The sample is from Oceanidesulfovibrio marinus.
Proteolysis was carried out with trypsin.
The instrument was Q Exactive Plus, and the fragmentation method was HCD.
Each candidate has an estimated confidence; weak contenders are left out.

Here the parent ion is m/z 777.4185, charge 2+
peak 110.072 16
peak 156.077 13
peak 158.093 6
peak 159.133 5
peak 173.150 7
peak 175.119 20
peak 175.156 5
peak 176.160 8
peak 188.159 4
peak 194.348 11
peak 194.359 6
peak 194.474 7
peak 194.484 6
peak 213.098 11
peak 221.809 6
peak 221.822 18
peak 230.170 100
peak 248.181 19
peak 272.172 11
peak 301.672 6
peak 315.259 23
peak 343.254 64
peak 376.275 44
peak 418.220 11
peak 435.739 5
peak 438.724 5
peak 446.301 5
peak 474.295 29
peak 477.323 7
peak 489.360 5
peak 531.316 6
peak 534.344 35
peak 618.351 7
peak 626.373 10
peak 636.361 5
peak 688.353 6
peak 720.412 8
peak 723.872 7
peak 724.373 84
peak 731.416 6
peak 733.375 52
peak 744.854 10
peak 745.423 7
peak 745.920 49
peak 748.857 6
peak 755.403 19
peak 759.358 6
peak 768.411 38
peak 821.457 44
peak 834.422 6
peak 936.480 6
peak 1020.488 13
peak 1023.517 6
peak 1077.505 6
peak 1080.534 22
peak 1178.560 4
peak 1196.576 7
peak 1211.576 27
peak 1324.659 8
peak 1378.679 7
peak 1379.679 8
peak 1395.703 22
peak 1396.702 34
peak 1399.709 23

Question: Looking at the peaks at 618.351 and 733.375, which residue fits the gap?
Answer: The match is aspartate (D): gap 115.024, residue mass 115.027.

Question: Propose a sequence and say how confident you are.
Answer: [+229.1629]-LMGSDTGEGTK[+229.1629]
Chance of being right: 0.99
Close rivals: none

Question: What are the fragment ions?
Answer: tag ion (230.170), a(1) (315.259), b(1) (343.254), y(1) (376.275), a(2) (446.301), b(2) (474.295), y(2) (477.323), b(3) (531.316), y(3) (534.344), b(4) (618.351), y(5) (720.412), b(5) (733.375), prec-18^2+ (768.411), y(6) (821.457), b(6) (834.422), y(7) (936.480), b(8) (1020.488), y(8) (1023.517), b(9) (1077.505), y(9) (1080.534), b(10) (1178.560), y(10) (1211.576)

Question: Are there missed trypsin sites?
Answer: None.

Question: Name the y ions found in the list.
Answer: y1, y2, y3, y5, y6, y7, y8, y9 and y10.

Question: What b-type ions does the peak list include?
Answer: b1, b2, b3, b4, b5, b6, b8, b9 and b10.